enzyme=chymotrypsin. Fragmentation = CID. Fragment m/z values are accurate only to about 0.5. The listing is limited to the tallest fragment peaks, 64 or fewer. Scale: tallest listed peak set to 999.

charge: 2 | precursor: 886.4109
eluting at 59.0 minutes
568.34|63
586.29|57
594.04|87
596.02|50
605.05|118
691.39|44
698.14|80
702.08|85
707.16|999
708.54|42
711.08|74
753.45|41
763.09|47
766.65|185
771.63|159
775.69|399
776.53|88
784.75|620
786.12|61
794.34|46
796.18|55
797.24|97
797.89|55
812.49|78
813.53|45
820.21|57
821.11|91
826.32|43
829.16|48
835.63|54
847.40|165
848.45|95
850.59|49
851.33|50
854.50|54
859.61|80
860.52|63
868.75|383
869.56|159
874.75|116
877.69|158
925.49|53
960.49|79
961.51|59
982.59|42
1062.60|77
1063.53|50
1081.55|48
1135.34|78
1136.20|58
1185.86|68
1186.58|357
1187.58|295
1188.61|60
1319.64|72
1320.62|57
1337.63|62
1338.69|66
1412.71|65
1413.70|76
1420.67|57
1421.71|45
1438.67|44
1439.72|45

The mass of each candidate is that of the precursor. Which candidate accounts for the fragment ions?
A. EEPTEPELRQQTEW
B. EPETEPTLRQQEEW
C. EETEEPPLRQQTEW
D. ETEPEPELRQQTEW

Option: D; peptide: ETEPEPELRQQTEW. The counts of b and y ions that match are 14 for A, 6 for B, 12 for C and 16 for D.

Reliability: 0.99
Matched peaks:
691.39 y5
847.40 y6
960.49 y7
1186.58 y9
594.04 y9(2+)
1412.71 y11
707.16 y11(2+)
771.63 y12(2+)
586.29 b5
812.49 b7
925.49 b8
1081.55 b9
1337.63 b11
1438.67 b12
784.75 b13(2+)
568.34 b5-H2O
794.34 b7-H2O
1319.64 b11-H2O
1420.67 b12-H2O
877.69 precursor-H2O(2+)
813.53 b7 M+1
848.45 y6 M+1
961.51 y7 M+1
1187.58 y9 M+1
1439.72 b12 M+1